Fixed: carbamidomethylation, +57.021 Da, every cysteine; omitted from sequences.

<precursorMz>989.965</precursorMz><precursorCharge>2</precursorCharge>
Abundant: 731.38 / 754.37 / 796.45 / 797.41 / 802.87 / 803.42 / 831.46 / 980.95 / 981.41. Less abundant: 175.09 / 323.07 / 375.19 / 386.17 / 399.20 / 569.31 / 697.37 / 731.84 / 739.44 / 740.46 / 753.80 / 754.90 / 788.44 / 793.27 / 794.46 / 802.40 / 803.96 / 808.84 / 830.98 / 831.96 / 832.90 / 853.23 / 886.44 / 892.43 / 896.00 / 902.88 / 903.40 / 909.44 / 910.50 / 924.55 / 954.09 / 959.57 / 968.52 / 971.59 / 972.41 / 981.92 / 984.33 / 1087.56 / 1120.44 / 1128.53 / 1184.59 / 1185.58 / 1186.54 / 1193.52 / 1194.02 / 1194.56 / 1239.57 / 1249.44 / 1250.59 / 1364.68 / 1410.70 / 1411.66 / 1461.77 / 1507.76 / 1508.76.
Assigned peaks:
mz,ion
399.20,y3 +SHR
569.31,y5 +GI
697.37,y6 +Q
924.55,y8 +NL
1087.56,y9 +Y
1250.59,y10 +Y
1364.68,y11 +N
1461.77,y12 +P
731.38,y12++
788.44,y13++ +N
892.43,b7
1410.70,b11
386.17,b3-H2O
175.09,b1 or y1
902.88,y15++ or b15++
981.41,p-H2O++
1411.66,b11 isotope
Top hit: (carb)-MTQNPNYYNLQGISHR [85%]
PTMs: carbamylation on the N-terminus | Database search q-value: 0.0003 | Protein: U5 small nuclear ribonucleoprotein 200 kDa helicase (SNRNP200, O75643) | Position in protein: 1764-1779 | Taxon: Homo sapiens | Observed mass: 1977.915 Da

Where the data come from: Source species: Homo sapiens. Protease: trypsin. Instrument: Orbitrap Fusion Lumos; fragmentation: HCD. Fragment m/z values are accurate only to about 0.5.